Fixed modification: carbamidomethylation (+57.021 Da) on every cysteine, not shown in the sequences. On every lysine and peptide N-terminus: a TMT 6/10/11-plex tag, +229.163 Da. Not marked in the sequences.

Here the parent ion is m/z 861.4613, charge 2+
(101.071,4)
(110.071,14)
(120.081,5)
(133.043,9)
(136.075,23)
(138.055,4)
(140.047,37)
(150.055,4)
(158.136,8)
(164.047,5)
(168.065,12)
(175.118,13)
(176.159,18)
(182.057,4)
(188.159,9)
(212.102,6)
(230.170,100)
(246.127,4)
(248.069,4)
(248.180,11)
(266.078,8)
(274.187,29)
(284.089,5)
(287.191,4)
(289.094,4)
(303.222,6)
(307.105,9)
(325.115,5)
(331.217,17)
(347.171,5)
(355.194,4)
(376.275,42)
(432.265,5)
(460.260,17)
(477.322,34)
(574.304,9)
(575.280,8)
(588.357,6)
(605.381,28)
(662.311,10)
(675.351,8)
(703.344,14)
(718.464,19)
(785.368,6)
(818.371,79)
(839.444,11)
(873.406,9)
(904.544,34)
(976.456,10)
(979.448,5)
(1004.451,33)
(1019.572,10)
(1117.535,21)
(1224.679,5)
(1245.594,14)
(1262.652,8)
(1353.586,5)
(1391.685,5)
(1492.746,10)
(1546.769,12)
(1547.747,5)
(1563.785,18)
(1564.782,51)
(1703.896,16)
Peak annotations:
376.275  y1 +K
477.322  y2 +T
605.381  y3 +Q
718.464  y4 +I
904.544  y5 +W
1019.572  y6 +D
1262.652  y8 +NE
331.217  b1 +T
460.260  b2 +E
574.304  b3 +N
703.344  b4 +E
818.371  b5 +D
1004.451  b6 +W
1117.535  b7 +I
1245.594  b8 +Q
588.357  y3-NH3
303.222  a1
432.265  a2
675.351  a4
976.456  a6
101.071  Q immonium
230.170  whole tag
Candidate peptides:
1) TENEDWIQTK (prob. 0.99)
Modifications: only the fixed ones
Chemical formula: C70[13C]8H122N16[15N]2O25
Share of listed intensity explained: 54%
Cleavages seen: 9 of 9
Protein: Uncharacterized protein (NEMVEDRAFT_v1g238906, A7RKB8)
Taxon: Nematostella vectensis

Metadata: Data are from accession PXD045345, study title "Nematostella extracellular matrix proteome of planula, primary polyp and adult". Organism: Nematostella vectensis. Digestion protease: trypsin. Mass spectrometer used: Q Exactive.